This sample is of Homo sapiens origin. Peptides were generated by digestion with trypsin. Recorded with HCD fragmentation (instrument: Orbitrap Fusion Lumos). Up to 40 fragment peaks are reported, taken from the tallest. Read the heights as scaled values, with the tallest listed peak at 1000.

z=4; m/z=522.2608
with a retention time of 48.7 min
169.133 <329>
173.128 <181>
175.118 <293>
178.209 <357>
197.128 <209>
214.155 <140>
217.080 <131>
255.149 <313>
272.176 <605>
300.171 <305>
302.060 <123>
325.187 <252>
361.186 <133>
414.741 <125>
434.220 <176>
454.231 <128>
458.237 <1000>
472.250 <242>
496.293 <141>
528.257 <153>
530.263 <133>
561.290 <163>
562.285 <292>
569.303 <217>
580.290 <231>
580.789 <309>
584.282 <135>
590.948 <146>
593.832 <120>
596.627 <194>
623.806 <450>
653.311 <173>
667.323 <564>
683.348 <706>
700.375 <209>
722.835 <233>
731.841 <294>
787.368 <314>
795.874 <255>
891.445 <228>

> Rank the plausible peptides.
WLPVQESSTDDKK[GG]PGER
Estimated probability: 90%
Alternatives: WLPVQESSTDDK[GG]KPGER (5%)
Too few site-determining ions to place the modification firmly.

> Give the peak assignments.
175.118 y1 +R; 361.186 y3 +GE; 458.237 y4 +P; 700.375 y5 +K[GG]; 414.741 y6++ +K; 472.250 y7++ +D; 580.290 y9++ +TD; 623.806 y10++ +S; 667.323 y11++ +S; 731.841 y12++ +E; 795.874 y13++ +Q; 300.171 b2 +WL; 496.293 b4 +PV; 683.348 y5-NH3; 722.835 y12-H2O++; 272.176 a2; 169.133 internal PV-CO; 197.128 internal PV; 217.080 internal ES; 325.187 internal PVQ; 454.231 internal PVQE; 580.789 y9++ M+1

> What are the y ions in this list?
y1, y3, y4, y5, y6, y7, y9, y10, y11, y12 and y13.

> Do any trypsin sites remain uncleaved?
Yes, 1: after K12.

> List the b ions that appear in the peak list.
b2 and b4.